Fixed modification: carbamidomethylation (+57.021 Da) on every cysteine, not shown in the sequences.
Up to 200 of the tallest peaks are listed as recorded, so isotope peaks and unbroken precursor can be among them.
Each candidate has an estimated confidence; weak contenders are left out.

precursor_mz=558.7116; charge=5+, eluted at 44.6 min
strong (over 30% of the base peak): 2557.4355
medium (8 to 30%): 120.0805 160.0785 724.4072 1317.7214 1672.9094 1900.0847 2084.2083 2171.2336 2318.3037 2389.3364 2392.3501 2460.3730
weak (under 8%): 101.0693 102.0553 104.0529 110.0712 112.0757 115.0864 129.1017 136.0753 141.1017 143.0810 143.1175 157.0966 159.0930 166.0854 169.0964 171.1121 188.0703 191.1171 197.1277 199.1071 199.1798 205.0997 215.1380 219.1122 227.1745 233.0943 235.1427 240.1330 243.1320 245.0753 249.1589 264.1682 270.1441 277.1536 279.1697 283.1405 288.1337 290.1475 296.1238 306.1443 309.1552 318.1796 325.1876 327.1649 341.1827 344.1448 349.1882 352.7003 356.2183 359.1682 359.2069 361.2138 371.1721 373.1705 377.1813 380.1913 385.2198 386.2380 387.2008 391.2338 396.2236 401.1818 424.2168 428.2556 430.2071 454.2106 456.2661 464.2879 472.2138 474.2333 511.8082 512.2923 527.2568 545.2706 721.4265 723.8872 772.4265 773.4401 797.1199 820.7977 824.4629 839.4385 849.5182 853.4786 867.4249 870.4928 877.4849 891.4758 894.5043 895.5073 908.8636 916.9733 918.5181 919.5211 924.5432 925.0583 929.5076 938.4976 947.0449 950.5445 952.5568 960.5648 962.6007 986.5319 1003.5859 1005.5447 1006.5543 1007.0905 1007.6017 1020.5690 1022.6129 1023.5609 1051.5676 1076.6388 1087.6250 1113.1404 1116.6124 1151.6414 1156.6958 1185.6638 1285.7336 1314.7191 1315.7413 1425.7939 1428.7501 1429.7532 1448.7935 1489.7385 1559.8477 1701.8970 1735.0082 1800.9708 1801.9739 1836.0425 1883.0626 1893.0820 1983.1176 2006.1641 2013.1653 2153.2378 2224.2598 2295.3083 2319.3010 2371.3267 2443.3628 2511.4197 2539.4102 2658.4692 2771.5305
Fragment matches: y1 166.0854, y2 279.1697, y4 464.2879, y6 721.4265, y6++ 361.2138, y7 849.5182, y8 962.6007, y9 1076.6388, y15 1900.0847, y15++ 950.5445, y16 2013.1653, y16++ 1007.0905, y17 2084.2083, y18 2171.2336, y19 2318.3037, y19+++ 773.4401, y20 2389.3364, y20+++ 797.1199, y21 2460.3730, y21+++ 820.7977, y22 2557.4355, y22^5 512.2923, y23 2658.4692, b2 233.0943, b4 401.1818, y3-H2O 318.1796, y6-NH3++ 352.7003, y11-NH3 1315.7413, y15-NH3 1883.0626, y18-H2O 2153.2378, y20-H2O 2371.3267, y21-NH3 2443.3628, y22-H2O 2539.4102, b5-H2O 454.2106, a2 205.0997, internal AA-CO 115.0864, internal PA-CO 141.1017, internal AA 143.0810, internal GL-CO 143.1175, internal PA 169.0964, internal GL 171.1121, internal AF-CO 191.1171, internal TP 199.1071, internal AF 219.1122, internal PAA 240.1330, internal TPA 270.1441, internal AFS-H2O 288.1337, internal AAF 290.1475, internal AFS 306.1443, internal TPAA 341.1827, internal AAFS 377.1813, internal KQQ 385.2198, internal KKE 386.2380, internal PAAF 387.2008, internal PAAFS 474.2333, internal PAAFSA 545.2706, immonium Q 101.0693, immonium E 102.0553, immonium M 104.0529, immonium F 120.0805, immonium W 159.0930, y19 iso1 2319.3010
First choice: MTPAAFSALPRWKQQNLKKEKGLF, probability 0.90
PTMs: none | Chemical formula: C129H205N35O32S | Monoisotopic mass: 2788.5211 Da | Mass error: +0.2 ppm | Share of listed intensity explained: 66% | Protein match: Villin-1 (VIL1, P09327) | Species: Homo sapiens | Neutral mass: 2788.522 Da

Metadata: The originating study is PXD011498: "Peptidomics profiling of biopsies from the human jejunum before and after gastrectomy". Derived from Homo sapiens. Experimental condition: material: jejunum biopsy tissue; extract: peptides, guanidine HCl homogenate, acetonitrile precipitation, HLB solid phase extraction, reduced and alkylated. Prep note: protease digestion skipped. Source instrument: Q Exactive.